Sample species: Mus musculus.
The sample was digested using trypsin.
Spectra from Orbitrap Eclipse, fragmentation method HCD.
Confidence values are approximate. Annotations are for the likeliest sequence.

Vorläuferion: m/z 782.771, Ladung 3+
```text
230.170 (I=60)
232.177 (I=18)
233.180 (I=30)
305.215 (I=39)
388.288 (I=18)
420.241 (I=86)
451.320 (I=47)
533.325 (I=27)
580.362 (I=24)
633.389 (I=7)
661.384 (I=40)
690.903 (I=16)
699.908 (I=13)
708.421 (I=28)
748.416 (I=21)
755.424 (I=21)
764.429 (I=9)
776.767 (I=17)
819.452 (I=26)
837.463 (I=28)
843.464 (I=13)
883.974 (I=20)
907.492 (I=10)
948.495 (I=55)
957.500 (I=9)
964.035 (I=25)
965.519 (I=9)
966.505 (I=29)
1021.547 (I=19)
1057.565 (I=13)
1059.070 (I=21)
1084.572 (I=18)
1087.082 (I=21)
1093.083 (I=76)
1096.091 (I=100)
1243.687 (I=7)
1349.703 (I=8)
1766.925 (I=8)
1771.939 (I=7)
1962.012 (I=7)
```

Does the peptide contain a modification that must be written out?
Yes. To report: a TMTpro tag on the N-terminus, a TMTpro tag on K7 and a TMTpro tag on K12.

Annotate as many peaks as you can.
| m/z | ion |
|---|---|
| 451.32 | y1 |
| 580.36 | y2 |
| 708.42 | y3 |
| 837.46 | y4 |
| 966.51 | y5 |
| 699.91 | y6(2+) |
| 764.43 | y7(2+) |
| 843.46 | y9(2+) |
| 907.49 | y10(2+) |
| 964.04 | y11(2+) |
| 420.24 | b1 |
| 533.33 | b2 |
| 661.38 | b3 |
| 748.42 | b4 |
| 819.45 | b5 |
| 948.50 | b6 |
| 690.90 | b7(2+) |
| 755.42 | b8(2+) |
| 1766.93 | b10 |
| 883.97 | b10(2+) |
| 633.39 | a3 |
| 776.77 | precursor-H2O(3+) |
| 305.22 | intact tag |

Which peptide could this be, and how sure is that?
* (tmtpro)-DLQSAEK(tmtpro)EEQEK(tmtpro) - 0.99